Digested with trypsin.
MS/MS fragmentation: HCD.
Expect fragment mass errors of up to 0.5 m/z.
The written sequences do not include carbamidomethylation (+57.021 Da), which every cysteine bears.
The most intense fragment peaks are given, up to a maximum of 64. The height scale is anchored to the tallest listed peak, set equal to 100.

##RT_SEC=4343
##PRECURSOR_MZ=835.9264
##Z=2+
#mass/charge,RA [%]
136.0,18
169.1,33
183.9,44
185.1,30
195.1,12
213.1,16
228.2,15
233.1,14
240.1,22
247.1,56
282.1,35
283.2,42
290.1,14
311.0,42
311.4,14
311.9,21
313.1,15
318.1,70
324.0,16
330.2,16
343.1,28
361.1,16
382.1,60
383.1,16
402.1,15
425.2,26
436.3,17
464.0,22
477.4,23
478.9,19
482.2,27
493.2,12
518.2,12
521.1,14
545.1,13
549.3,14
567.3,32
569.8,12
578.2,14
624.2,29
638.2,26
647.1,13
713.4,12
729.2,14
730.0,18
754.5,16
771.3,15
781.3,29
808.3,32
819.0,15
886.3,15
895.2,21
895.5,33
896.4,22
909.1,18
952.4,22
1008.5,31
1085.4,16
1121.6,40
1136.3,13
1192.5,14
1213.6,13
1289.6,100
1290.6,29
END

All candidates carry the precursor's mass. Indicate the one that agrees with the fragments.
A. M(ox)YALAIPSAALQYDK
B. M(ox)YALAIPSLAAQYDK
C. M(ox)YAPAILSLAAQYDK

M(ox)YAPAILSLAAQYDK, listed as C. Compare the matched b and y ions: 6 for A, 7 for B and 11 for C.

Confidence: very strong, 99%
Peak identities: 136.0 -> Imm-Y | 283.2 -> a2 | 311.0 -> b2 | 382.1 -> b3 | 383.1 -> b3 isotope | 425.2 -> y3 | 624.2 -> y5 | 808.3 -> y7 | 895.5 -> y8 | 896.4 -> y8 isotope | 1008.5 -> y9 | 1121.6 -> y10 | 1192.5 -> y11 | 1289.6 -> y12 | 1290.6 -> y12 isotope